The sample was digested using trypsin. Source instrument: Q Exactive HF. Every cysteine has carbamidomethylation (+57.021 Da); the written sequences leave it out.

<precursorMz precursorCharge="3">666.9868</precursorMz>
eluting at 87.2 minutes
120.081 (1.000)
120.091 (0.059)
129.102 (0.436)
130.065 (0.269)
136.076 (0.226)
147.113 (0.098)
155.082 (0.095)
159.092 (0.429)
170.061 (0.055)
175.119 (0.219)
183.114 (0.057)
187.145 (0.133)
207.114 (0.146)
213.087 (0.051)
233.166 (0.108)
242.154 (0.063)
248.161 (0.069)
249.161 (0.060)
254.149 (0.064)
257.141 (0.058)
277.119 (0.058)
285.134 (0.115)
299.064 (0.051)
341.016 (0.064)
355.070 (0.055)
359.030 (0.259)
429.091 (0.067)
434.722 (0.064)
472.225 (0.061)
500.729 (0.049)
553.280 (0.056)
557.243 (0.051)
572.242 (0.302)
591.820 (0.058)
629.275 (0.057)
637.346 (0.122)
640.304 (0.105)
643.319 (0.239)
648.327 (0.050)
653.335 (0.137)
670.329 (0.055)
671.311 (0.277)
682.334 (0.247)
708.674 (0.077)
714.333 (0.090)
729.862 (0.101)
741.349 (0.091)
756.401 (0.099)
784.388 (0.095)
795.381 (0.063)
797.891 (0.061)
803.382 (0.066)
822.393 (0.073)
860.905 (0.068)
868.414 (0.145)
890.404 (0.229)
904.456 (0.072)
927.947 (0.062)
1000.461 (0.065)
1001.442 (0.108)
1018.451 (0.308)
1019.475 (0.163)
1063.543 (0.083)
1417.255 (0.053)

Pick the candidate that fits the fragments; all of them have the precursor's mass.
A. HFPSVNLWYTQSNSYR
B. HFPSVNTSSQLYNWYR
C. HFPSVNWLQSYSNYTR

Option C: HFPSVNWLQSYSNYTR. Matches (b and y ions) = 4 for A, 3 for B and 9 for C.

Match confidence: almost certain
Fragment matches: 120.081: imm. F, 159.092: imm. W, 1018.451: y8, 671.311: b11-H2O++, 682.334: b6, 890.404: y7, 136.076: imm. Y, 175.119: y1, 868.414: b7, 285.134: b2, 1001.442: y8-NH3, 640.304: y5, 803.382: y6, 1000.461: y8-H2O, 257.141: a2, 553.280: y4, 500.729: y8-H2O++